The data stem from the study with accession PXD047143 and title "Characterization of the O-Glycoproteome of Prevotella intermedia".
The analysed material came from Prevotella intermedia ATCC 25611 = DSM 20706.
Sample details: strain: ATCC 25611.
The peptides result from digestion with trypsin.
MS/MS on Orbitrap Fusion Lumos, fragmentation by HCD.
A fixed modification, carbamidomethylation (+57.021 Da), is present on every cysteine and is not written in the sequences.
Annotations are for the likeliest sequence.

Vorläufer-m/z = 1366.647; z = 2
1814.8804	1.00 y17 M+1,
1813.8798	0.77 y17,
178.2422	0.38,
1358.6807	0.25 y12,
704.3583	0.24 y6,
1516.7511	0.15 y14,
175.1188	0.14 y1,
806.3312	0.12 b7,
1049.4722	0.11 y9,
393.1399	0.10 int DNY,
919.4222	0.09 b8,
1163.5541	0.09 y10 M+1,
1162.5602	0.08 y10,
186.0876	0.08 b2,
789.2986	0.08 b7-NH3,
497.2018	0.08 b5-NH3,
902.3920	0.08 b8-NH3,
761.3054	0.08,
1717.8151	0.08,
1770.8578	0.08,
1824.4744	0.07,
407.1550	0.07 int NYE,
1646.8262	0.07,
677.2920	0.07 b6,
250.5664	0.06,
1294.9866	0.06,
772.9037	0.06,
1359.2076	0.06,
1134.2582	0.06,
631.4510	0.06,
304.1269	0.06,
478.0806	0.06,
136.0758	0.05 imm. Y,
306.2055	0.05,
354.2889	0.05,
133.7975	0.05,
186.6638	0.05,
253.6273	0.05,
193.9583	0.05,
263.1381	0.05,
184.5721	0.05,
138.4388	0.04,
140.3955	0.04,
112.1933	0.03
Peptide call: ANVDNYEIPAEGTPVLTEDATEIDR (0.90)
Share of listed intensity explained: 68%
Backbone bonds with an ion: 10 of 24
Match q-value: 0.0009
Protein: Isoleucine--tRNA ligase (ileS, A0AAD1BKA8)
Residues: 844-868
Organism: Prevotella intermedia
Measured neutral mass: 2731.279 Da
Specificity: one end was not made by the enzyme
Order not shown by the fragments: A1-N2, V3-Y6, P9-E11, G12-T13, P14-V15, T17-D19, A20-D24